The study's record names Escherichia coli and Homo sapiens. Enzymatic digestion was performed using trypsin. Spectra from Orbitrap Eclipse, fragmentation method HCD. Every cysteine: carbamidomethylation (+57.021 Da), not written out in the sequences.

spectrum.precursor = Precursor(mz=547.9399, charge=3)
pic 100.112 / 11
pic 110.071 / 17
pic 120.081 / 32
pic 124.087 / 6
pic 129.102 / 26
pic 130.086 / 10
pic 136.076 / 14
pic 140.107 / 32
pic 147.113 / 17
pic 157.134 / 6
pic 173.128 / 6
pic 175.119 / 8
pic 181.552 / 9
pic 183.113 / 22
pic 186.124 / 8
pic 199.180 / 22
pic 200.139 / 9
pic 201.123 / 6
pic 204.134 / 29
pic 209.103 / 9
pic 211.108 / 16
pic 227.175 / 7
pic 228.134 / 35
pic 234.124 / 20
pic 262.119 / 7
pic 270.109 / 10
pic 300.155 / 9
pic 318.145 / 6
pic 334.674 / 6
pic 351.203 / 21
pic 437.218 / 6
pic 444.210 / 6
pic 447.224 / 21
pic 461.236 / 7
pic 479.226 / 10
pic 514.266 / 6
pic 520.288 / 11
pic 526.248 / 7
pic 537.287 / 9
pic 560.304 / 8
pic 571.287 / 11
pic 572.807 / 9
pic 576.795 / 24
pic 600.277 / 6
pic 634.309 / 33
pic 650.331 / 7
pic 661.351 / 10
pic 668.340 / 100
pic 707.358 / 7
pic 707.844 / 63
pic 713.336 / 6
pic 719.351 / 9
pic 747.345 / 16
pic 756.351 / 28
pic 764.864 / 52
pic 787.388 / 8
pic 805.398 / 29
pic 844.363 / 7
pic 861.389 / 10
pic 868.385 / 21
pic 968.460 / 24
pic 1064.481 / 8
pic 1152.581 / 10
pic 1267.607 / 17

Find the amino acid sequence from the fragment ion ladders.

Precursor: m/z 547.9399; charge: 3+; neutral mass: 1640.798 Da.

y series | from C-terminus | start H2O + H+ (19.018):
y1 147.113: +128.095 = K
y2 204.134: +57.021 = G
y3 351.203: +147.069 = F
y4 514.266: +163.063 = Y
y5 571.287: +57.021 = G
y6 668.340: +97.053 = P
y7 805.398: +137.058 = H
y8 968.460: +163.062 = Y
y 1152.581: +184.121 = perhaps A + L/I (order unknown)
y 1267.607: +115.026 = D
MH+ exceeds the last y ion by 374.20, corresponding to residues left unassigned

Sequence with mass gaps: [374.20]D[184.121]YHPGYFGK.

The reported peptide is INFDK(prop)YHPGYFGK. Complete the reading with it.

374.20: INF, 374.195 by calculation
184.121: K(prop), 184.121 by calculation
Whole peptide: calculated 1640.799 Da, measured 1640.798.

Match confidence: 0.90
Fragment assignments: 110.07 (immonium H), 120.08 (immonium F), 129.10 (y1-H2O), 130.09 (y1-NH3), 136.08 (immonium Y), 147.11 (y1), 186.12 (y2-H2O), 200.14 (a2), 204.13 (y2), 211.11 (b2-NH3), 228.13 (b2), 234.12 (int NF-CO), 262.12 (int NF), 300.16 (int DK(prop)), 318.15 (int PGY), 334.67 (y6²⁺), 351.20 (y3), 447.22 (int FDK(prop)), 479.23 (b7-NH3²⁺), 514.27 (y4), 571.29 (y5), 576.80 (y9²⁺), 600.28 (int DK(prop)YH), 634.31 (y10²⁺), 668.34 (y6), 707.84 (y11²⁺), 756.35 (y12-NH3²⁺), 764.86 (y12²⁺), 805.40 (y7), 968.46 (y8), 1152.58 (y9), 1267.61 (y10)